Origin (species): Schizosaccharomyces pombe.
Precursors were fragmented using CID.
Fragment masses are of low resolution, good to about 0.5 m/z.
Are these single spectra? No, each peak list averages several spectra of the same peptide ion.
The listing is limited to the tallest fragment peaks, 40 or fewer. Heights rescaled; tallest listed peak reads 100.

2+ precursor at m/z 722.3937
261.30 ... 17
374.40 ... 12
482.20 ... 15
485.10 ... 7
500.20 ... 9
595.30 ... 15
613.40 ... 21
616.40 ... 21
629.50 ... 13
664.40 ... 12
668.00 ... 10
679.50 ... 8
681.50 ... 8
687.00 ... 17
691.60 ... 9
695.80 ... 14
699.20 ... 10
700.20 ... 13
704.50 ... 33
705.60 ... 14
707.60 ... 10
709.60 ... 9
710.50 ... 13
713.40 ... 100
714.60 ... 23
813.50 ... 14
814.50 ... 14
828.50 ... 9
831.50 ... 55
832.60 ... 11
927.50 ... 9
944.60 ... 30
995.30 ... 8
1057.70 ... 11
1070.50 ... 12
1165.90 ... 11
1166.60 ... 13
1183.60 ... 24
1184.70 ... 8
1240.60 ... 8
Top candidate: SVAELLNTNQIGGK (near certain, 99%)
PTMs: none | Molecular formula: C61H106N18O22 | Calculated mass: 1442.7729 Da | Share of listed intensity explained: 61% | Cleavages seen: 7 of 13 | From protein: Pre-rRNA-processing protein esf2 (esf2, O74362) | Protein positions: 190-203 | Taxon: Schizosaccharomyces pombe | Residues the ladder does not order: S1-V2, A3-E4, N7-T8, N9-Q10, G12-K14
Matched peaks: 713.40 [precursor-H2O^2+], 831.50 [y8], 944.60 [y9], 1183.60 [b11], 613.40 [b6], 616.40 [y6], 261.30 [y3], 814.50 [y8-NH3], 813.50 [y8-H2O], 1166.60 [b11-NH3], 629.50 [y12^2+], 710.50 [b7-NH3], 374.40 [y4], 1070.50 [b10], 1057.70 [y10], 832.60 [y8 iso1], 500.20 [b5], 828.50 [b8], 1184.70 [b11 iso1]